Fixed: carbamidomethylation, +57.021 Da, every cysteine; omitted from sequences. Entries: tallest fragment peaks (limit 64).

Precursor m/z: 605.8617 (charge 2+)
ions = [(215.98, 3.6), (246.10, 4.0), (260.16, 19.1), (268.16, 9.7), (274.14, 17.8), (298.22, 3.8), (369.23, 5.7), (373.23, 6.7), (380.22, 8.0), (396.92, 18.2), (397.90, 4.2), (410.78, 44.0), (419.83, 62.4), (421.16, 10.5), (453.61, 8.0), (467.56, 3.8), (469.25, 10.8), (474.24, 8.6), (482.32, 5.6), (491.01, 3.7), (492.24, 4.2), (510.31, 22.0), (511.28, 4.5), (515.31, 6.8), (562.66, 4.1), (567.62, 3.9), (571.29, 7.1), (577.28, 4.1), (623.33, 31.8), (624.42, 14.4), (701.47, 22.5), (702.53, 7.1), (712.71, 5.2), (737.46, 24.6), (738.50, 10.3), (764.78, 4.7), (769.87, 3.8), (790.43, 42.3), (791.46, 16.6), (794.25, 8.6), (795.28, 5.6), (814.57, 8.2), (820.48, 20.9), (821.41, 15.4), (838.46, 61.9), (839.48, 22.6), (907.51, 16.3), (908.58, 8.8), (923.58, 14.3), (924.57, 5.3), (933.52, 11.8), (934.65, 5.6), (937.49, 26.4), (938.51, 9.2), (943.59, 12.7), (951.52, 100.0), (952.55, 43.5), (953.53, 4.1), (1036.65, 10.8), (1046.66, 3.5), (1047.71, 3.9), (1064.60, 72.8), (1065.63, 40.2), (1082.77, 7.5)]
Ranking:
1. (pyro)-QREIINTLLK (confidence 99%)
Theoretical neutral mass: 1209.7081 Da
Share of listed intensity explained: 66%
Bond coverage: 8 of 9
Source protein: PB1 domain-containing protein (mhp683, Q5ZZM4)
Protein positions: 544-553
Observed mass: 1209.709 Da
Identified fragments: b8 = 951.52; b9 = 1064.60; b7(2+) = 419.83; b7 = 838.46; b8 isotope = 952.55; b9 isotope = 1065.63; b5 = 623.33; b6 = 737.46; b7 isotope = 839.48; y6 = 701.47; b4 = 510.31; b7-H2O = 820.48; y2 = 260.16; b5 isotope = 624.42; y8 = 943.59; b8-H2O = 933.52; a9 = 1036.65; b6 isotope = 738.50; b2 = 268.16; y4 = 474.24; y7 = 814.57; b3-NH3 = 380.22; y5-NH3 = 571.29; y6 isotope = 702.53; y3 = 373.23; a3 = 369.23; a4 = 482.32; b4 isotope = 511.28; b4-H2O = 492.24; b9-NH3 = 1047.71; b9-H2O = 1046.66

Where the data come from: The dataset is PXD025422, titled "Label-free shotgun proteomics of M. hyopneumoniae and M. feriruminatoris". Organisms in this study: Mesomycoplasma hyopneumoniae 232 and Mycoplasma feriruminatoris. The sample: strain: 232; material: cells; medium: Hayflick medium without glucose with 0.5% sodium pyruvate; time: 48 h growth. The peptides come from proteins digested with trypsin. Mass spectrometer LTQ Orbitrap Velos, fragmentation CID. Expect fragment mass errors of up to 0.5 m/z.